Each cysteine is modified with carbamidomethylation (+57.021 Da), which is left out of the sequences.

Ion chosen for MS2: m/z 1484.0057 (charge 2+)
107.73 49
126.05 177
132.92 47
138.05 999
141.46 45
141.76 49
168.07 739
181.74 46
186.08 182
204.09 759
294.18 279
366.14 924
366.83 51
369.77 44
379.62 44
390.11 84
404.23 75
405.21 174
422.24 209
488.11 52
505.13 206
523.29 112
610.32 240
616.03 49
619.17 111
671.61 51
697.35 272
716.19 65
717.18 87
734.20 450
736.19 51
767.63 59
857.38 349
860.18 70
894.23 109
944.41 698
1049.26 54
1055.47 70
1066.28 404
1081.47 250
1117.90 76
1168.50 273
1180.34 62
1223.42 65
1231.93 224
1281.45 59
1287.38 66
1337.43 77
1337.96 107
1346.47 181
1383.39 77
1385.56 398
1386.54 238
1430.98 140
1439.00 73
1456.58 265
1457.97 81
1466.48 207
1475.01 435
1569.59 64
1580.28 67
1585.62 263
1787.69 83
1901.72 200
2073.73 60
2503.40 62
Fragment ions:
294.18: y2
422.24: y3
523.29: y4
610.32: y5
697.35: y6
857.38: y7
944.41: y8
1081.47: y9
1168.50: y10
1385.56: y12
1456.58: y13
1585.62: y14
1787.69: y16
1901.72: y17
1231.93: y22++
1346.47: y24++
390.11: b3
505.13: b4
619.17: b5
734.20: b6
894.23: b7
1066.28: b9
1337.43: b24++
404.23: y3-H2O
405.21: y3-NH3
1223.42: y22-NH3++
1337.96: y24-NH3++
488.11: b4-NH3
716.19: b6-H2O
717.18: b6-NH3
1049.26: b9-NH3
1475.01: p-H2O++
Peptide call: CDNDNDCGDNSDEAGCSHSCSSTQFK - almost certain
Theoretical neutral mass: 2966.0080 Da | Protein: Prolow-density lipoprotein receptor-related protein 1 (LRP1, Q07954) | Organism: Homo sapiens | Precursor neutral mass: 2965.997 Da

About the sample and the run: Organism(s): Homo sapiens. Sample details: method: strong cation exchange fractionation; extract: strong cation exchange peptide fraction; fraction: SCX fraction 2. The enzyme used for digestion was trypsin. Fragmentation method: HCD.